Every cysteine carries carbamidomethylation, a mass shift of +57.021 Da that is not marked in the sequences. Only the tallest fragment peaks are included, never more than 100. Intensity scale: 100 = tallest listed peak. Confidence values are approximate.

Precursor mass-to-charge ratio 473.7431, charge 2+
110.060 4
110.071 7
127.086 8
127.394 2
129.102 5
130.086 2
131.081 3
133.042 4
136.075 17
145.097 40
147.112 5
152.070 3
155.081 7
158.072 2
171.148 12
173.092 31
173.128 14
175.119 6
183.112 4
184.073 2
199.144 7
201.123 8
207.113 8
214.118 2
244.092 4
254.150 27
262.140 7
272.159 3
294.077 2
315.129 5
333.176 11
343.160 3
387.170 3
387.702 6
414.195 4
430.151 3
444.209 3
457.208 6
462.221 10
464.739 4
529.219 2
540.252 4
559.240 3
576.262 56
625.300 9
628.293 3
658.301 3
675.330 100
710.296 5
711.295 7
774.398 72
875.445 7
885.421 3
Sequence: ATVVNEADK (very high)
Formula: C39H67N11O16 | Calculated mass: 945.4767 Da | Matched intensity: 81% | Backbone bonds with an ion: 8 of 8 | Protein: Aminopeptidase (Anpep, G3V7W7) | Location: 818-826 | Observed mass: 945.472 Da
Marked peaks:
y1 147.11
y2 262.14
y3 333.18
y4 462.22
y5 576.26
y6 675.33
y7 774.40
y7++ 387.70
y8 875.45
b2 173.09
b3 272.16
y1-H2O 129.10
y1-NH3 130.09
y4-H2O 444.21
y5-NH3 559.24
y6-NH3 658.30
b2-H2O 155.08
b3-H2O 254.15
a2 145.10
prec-H2O++ 464.74
internal VV-CO 171.15
internal TV-CO 173.13
internal TV-H2O 183.11
internal VV 199.14
internal TV 201.12
internal VN 214.12
internal NE 244.09
internal NEA 315.13
internal VNE 343.16
internal VNEA 414.20

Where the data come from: The sample derives from Rattus norvegicus. Conditions of this sample: material: decellularized polycaprolactone fiber reinforced biotube. Enzyme: trypsin. Recorded with HCD fragmentation (instrument: Orbitrap Fusion).